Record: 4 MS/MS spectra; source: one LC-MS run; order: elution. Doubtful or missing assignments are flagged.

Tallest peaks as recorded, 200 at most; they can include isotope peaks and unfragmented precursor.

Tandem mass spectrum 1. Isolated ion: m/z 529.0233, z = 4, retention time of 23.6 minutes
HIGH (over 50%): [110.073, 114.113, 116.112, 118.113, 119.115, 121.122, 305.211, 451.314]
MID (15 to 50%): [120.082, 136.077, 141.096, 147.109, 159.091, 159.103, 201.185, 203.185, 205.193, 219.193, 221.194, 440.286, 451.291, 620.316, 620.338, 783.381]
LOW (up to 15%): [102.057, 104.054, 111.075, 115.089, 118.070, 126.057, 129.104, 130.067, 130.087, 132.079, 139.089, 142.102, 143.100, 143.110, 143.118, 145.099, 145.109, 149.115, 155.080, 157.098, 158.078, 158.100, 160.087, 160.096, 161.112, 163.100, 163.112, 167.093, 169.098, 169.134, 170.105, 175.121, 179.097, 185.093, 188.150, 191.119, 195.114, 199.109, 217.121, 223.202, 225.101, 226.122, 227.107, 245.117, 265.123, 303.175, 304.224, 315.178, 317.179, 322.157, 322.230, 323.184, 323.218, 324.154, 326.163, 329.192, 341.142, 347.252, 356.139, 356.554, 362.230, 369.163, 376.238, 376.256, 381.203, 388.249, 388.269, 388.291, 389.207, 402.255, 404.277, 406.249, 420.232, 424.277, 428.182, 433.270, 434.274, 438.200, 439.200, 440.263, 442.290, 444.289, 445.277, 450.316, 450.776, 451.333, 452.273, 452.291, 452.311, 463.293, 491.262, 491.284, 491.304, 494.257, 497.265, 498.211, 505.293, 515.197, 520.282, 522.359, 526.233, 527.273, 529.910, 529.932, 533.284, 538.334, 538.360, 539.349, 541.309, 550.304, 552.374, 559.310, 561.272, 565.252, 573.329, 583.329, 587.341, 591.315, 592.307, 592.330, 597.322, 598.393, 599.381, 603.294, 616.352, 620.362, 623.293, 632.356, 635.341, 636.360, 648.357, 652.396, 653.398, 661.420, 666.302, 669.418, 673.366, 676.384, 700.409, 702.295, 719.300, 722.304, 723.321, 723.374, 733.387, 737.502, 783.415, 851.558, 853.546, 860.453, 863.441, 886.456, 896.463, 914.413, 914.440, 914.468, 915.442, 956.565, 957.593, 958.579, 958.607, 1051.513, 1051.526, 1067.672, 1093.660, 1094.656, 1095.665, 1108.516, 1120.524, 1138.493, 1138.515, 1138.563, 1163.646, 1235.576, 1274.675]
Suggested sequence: [iTRAQ8plex]-WEYMHSPPENSK[iTRAQ8plex]
Conf.: 0.30
Runners-up: none of these - 0.70
Assignments: 104.054 imm. M, 110.073 imm. H, 111.075 imm. H iso1, 114.113 reporter, 116.112 reporter, 118.113 reporter, 119.115 reporter, 121.122 reporter, 136.077 imm. Y, 159.091 imm. W, 160.096 imm. W iso1, 305.211 intact tag, 324.154 PPE internal, 341.142 PEN internal, 356.139 MHS internal, 451.314 y1, 463.293 a1, 491.284 b1, 538.360 y2, 591.315 y8-H2O++, 592.330 a2, 620.338 b2, 652.396 y3, 783.381 b3, 914.440 b4, 1120.524 b6-H2O, 1138.515 b6, 1235.576 b7

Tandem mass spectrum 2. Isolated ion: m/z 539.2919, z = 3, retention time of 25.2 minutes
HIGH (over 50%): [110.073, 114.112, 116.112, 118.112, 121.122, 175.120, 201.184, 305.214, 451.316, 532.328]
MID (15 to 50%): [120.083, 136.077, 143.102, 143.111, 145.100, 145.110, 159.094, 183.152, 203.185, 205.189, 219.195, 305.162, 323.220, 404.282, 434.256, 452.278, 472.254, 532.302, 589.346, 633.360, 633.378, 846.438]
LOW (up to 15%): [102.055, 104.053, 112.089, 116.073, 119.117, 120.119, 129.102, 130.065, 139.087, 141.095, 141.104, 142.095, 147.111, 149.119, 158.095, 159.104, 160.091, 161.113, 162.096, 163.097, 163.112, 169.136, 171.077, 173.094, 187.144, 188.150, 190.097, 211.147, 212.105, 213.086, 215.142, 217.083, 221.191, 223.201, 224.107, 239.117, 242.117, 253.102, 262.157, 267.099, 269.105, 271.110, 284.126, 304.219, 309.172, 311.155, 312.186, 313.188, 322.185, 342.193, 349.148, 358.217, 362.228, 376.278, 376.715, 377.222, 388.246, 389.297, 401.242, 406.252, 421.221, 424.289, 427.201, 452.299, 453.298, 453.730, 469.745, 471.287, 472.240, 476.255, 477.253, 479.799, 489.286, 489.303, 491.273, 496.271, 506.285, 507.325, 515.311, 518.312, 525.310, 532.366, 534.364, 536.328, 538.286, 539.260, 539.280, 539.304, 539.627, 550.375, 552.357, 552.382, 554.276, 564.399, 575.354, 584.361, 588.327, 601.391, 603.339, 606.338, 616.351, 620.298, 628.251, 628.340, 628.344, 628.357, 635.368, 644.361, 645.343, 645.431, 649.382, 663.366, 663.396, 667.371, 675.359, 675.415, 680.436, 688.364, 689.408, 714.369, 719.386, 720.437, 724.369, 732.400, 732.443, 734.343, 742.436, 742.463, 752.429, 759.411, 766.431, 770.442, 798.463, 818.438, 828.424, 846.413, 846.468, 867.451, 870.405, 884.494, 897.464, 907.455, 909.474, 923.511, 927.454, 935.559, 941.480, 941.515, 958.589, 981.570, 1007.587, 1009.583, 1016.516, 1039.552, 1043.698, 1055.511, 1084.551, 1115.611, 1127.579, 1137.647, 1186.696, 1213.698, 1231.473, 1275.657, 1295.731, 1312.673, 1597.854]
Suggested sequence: no reliable match

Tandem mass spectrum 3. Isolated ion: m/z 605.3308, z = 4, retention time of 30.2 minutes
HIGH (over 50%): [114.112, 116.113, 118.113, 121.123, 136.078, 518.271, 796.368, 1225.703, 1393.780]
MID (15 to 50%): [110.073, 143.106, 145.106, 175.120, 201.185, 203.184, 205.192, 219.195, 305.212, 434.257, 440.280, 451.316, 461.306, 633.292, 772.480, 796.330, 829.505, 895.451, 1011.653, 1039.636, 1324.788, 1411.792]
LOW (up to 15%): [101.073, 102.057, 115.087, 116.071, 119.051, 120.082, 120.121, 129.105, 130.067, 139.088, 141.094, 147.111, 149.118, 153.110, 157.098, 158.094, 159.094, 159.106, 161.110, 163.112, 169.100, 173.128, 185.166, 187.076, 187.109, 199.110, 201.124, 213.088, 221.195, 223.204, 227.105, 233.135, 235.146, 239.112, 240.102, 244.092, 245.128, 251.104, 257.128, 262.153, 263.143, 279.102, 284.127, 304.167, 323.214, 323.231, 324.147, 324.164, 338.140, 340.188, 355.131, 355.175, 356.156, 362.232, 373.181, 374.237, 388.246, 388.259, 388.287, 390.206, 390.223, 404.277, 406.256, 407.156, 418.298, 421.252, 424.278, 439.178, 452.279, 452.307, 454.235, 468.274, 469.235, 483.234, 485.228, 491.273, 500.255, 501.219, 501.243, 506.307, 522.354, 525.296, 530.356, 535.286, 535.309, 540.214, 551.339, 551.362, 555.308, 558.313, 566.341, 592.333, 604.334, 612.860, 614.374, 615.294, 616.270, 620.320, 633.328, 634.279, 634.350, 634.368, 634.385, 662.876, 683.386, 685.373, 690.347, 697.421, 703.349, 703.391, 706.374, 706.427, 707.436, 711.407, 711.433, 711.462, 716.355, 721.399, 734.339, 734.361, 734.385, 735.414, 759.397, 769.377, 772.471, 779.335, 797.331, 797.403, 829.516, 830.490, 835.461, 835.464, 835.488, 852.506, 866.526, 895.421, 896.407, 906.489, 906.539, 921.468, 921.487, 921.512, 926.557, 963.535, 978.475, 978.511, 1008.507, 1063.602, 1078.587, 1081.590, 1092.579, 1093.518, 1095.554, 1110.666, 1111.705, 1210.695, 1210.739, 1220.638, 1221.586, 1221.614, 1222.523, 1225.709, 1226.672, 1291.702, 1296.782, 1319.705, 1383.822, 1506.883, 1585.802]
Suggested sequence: none found

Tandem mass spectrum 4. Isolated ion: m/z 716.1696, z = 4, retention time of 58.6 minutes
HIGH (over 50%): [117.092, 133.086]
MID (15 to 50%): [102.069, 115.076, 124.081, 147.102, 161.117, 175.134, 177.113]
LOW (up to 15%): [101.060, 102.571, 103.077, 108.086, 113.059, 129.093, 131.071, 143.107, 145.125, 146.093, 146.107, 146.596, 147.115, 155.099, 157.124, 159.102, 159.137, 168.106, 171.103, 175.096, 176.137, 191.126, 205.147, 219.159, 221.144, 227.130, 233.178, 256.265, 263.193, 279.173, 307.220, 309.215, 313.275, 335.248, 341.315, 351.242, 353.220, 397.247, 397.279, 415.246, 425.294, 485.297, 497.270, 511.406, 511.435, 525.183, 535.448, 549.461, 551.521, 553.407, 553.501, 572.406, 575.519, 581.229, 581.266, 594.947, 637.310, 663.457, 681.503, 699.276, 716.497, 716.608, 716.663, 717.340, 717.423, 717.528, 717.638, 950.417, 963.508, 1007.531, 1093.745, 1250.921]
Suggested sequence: no peptide assigned

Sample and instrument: Organism of origin: Felis catus. Protease for the digest: trypsin. Data acquired on TripleTOF 5600.